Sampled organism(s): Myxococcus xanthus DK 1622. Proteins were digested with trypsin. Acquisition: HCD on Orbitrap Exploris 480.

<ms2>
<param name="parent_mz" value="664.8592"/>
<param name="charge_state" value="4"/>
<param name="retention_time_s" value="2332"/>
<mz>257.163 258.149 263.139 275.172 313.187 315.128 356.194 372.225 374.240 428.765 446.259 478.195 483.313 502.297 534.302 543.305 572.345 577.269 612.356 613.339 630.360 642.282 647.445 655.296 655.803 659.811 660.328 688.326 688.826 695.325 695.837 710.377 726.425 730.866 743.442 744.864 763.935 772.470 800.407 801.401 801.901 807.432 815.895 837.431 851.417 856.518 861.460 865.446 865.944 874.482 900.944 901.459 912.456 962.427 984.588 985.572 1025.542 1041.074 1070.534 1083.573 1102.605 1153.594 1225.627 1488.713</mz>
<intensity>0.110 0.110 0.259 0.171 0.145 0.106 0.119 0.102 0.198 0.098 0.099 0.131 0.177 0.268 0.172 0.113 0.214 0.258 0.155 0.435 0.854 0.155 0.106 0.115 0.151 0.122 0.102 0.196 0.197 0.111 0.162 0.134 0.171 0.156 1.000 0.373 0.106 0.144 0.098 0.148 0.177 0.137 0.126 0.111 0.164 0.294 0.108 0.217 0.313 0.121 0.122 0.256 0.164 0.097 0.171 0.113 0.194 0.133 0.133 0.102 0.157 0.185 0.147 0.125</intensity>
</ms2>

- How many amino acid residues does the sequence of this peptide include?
  Residues: 24.

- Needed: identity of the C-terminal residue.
  The residue is lysine (K).

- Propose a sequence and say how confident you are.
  {"VADQYPMADRDLLLAGALLQQVQK": "confident"}

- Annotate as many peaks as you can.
  257.163,y2-H2O
258.149,a3
275.172,y2
313.187,int(LAGA)
315.128,int(ADQ)
356.194,int(QQV)
372.225,y6^2
374.240,y3
428.765,y7^2
478.195,int(ADQY)
502.297,y4
577.269,b5
613.339,y5-NH3
630.360,y5
688.326,b12^2
688.826,b12^2 isotope
726.425,y6-NH3
743.442,y6
744.864,b13^2
801.401,b14^2
801.901,b14^2 isotope
856.518,y7
865.446,b16^2
865.944,b16^2 isotope
900.944,b17^2
984.588,y9
1488.713,b13

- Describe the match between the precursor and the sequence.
  The calculated m/z is 664.8586, so the error is +0.9 ppm.

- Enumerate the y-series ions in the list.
  y2, y3, y4, y5, y6, y7 and y9.